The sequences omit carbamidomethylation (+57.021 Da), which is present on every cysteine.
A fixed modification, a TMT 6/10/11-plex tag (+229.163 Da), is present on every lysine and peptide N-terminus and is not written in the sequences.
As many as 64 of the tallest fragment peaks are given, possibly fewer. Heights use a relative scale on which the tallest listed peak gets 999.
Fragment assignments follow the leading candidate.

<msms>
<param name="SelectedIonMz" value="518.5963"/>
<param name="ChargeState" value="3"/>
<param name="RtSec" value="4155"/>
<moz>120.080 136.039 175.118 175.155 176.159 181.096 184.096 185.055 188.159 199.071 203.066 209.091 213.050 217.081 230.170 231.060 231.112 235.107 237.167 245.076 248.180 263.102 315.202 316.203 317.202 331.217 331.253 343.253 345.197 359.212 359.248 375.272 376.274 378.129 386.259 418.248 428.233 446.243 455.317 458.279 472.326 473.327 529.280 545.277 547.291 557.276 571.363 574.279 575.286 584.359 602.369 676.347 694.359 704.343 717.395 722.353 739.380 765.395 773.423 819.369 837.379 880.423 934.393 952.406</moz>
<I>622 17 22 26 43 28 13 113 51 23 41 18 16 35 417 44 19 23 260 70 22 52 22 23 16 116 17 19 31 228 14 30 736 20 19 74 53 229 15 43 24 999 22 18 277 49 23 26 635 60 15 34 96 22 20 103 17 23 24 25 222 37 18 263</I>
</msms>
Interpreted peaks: 120.080 is immonium F; 199.071 is internal SE-H2O; 203.066 is internal DD-CO; 217.081 is internal SE; 230.170 is whole tag; 231.060 is internal DD; 235.107 is internal FD-CO; 237.167 is y(2) 2+; 245.076 is internal DE; 263.102 is internal FD; 331.217 is a(1); 359.212 is b(1); 359.248 is y(1)-NH3; 376.274 is y(1); 378.129 is internal FDD; 418.248 is a(2); 428.233 is b(2)-H2O; 446.243 is b(2); 455.317 is y(2)-H2O; 473.327 is y(2); 547.291 is a(3); 557.276 is b(3)-H2O; 575.286 is b(3); 584.359 is y(3)-H2O; 602.369 is y(3); 694.359 is a(4); 704.343 is b(4)-H2O; 717.395 is y(4); 722.353 is b(4); 819.369 is b(5)-H2O; 837.379 is b(5); 934.393 is b(6)-H2O; 952.406 is b(6)
Sequences that fit:
  ESEFDDEPK (confidence 99%)
Modifications: only the fixed ones; Monoisotopic mass: 1552.7663 Da; Precursor error: +0.5 ppm; Intensity explained: 87%; Cleavages seen: 8 of 8; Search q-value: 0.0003; Source protein: Thyroid hormone receptor-associated protein 3 (THRAP3, Q9Y2W1); Taxon: Homo sapiens; Neutral mass: 1552.767 Da; Residues the ladder does not order: none

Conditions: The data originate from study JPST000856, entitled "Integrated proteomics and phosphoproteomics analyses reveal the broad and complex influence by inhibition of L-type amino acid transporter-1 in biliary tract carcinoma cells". The sample under study is from Homo sapiens. The sample: strain: KKU-100; material: biliary tract cancer cells; extract: whole proteome. Digestion protease: trypsin. Acquisition instrument: Q Exactive.